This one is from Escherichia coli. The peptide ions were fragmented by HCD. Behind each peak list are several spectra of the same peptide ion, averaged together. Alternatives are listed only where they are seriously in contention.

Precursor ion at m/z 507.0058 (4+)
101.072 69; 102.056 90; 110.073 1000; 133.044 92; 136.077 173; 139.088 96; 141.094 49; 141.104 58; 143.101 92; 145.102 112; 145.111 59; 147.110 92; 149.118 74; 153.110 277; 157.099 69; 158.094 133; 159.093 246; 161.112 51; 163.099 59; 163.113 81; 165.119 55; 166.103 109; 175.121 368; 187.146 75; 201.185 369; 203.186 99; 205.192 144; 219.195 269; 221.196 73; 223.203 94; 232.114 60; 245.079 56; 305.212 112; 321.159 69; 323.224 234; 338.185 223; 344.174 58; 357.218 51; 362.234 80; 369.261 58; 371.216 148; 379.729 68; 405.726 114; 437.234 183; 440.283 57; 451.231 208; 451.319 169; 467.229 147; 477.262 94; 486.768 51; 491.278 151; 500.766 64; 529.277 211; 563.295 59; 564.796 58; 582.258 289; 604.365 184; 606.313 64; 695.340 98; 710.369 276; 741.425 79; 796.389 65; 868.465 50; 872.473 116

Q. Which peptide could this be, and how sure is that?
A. (itraq8)-GELHC(cam)VGATTLDEYR (99%)

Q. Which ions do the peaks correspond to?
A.
y1 175.121
y2 338.185
y3 467.229
y4 582.258
y5 695.340
y6 796.389
b1 362.234
b2 491.278
b3 604.365
b4 741.425
b4²⁺ 371.216
b5²⁺ 451.231
b6²⁺ 500.766
b7²⁺ 529.277
b8²⁺ 564.796
y1-NH3 158.094
y2-NH3 321.159
b9-H2O²⁺ 606.313
int. VG 157.099
int. DE 245.079
Imm-E 102.056
Imm-H 110.073
Imm-C(cam) 133.044
Imm-Y 136.077
tag ion 305.212

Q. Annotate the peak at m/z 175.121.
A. The peak at m/z 175.121 comes from y1, that is, the last residue (R), charge 1+.

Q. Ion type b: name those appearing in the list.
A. b1, b2, b3, b4, b5, b6, b7 and b8.

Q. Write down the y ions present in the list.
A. y1, y2, y3, y4, y5 and y6.

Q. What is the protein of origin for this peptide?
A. Chaperone protein ClpB (clpB, P63284), residues 306 to 320.